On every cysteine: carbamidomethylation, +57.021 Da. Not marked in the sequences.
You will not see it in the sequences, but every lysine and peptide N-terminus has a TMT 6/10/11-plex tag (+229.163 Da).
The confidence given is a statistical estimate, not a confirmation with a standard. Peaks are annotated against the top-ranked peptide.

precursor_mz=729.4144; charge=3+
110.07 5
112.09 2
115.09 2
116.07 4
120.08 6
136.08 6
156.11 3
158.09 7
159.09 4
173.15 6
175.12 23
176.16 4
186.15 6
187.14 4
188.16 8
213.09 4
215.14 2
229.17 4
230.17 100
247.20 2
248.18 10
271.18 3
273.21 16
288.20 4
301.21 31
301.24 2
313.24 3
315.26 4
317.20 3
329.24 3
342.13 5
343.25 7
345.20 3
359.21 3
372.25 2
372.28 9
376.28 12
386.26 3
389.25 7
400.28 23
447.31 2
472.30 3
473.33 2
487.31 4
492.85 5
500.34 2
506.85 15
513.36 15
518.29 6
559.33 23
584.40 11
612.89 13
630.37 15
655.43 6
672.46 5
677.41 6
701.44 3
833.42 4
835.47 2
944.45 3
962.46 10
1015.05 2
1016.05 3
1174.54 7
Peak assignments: 175.12 is y1 +R; 288.20 is y2 +L; 389.25 is y3 +T; 518.29 is y4 +E; 833.42 is y6 +WE; 962.46 is y7 +E; 1174.54 is y9 +PD; 301.21 is b1 +A; 400.28 is b2 +V; 513.36 is b3 +L; 584.40 is b4 +A; 655.43 is b5 +A; 506.85 is b6^2 +K; 612.89 is b8^2 +PD; 677.41 is b9^2 +E; 158.09 is y1-17; 271.18 is y2-17; 944.45 is y7-18; 273.21 is a1; 372.28 is a2; 187.14 is int. TL-28; 213.09 is int. PD; 215.14 is int. TL; 342.13 is int. PDE; 500.34 is int. AAK; 112.09 is imm(R-17); 159.09 is imm(W); 230.17 is intact tag
Proposed sequence: AVLAAKPDEWEETLR (prob. 99%)
Mods: only the fixed ones; Chemical formula: C93[13C]8H162N22[15N]2O29; Calculated monoisotopic mass: 2185.2149 Da; Precursor error: +3.0 ppm; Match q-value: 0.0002; Precursor neutral mass: 2185.221 Da; Residues whose order the peaks leave open: P7-D8, W10-E11

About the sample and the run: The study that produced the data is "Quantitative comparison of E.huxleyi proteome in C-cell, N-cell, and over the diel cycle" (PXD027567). The sample originates from Emiliania huxleyi. The peptides come from proteins digested with trypsin. Fragmentation by HCD; spectra measured on Q Exactive HF.